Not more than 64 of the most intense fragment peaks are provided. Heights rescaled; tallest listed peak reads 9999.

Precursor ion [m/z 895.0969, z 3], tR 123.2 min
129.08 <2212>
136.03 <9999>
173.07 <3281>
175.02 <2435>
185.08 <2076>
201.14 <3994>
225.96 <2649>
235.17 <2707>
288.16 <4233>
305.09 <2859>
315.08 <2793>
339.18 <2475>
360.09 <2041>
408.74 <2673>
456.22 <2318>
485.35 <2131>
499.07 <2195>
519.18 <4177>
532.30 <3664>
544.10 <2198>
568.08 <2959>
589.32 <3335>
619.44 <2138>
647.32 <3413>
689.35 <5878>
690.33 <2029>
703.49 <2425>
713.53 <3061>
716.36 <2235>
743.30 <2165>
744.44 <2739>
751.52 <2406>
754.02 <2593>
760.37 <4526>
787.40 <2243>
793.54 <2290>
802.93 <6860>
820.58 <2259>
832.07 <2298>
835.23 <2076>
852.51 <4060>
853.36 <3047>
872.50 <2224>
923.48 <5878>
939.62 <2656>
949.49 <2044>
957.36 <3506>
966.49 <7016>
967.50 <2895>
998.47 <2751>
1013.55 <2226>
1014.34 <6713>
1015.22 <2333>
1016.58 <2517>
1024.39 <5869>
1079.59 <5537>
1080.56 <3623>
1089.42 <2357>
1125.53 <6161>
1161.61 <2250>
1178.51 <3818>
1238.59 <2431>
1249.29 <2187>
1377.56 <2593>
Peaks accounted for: 305.09: y3 | 519.18: y5 | 689.35: y7 | 852.51: y8 | 966.49: y9 | 1079.59: y10 | 754.02: y14²⁺ | 957.36: b9 | 1014.34: b10 | 589.32: b11²⁺ | 1377.56: b13 | 802.93: b15²⁺ | 129.08: y1-H2O | 288.16: y3-NH3 | 949.49: y9-NH3 | 456.22: a5 | 136.03: Imm-Y | 690.33: y7 isotope | 967.50: y9 isotope | 1015.22: b10 isotope | 1080.56: y10 isotope
Match: VPSEANDEDGYAENLLNYGLTIASK (90%)
Modifications: none
Error: +1.0 ppm
Matched intensity: 41%
Organism: Solanum lycopersicum
Measured neutral mass: 2682.269 Da
Order not shown by the fragments: V1-D9, A12-E13, N14-L15, G19-L20, T21-I22, A23-K25

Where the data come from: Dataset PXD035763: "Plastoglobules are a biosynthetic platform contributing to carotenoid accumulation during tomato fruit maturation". Species sampled: Solanum lycopersicum. Recorded for this sample: strain: Micro-Tom; material: fruit plastoglobules. The protease here was trypsin. Instrument for these spectra: Orbitrap Exploris 480. Fragment tolerance: 0.5 m/z.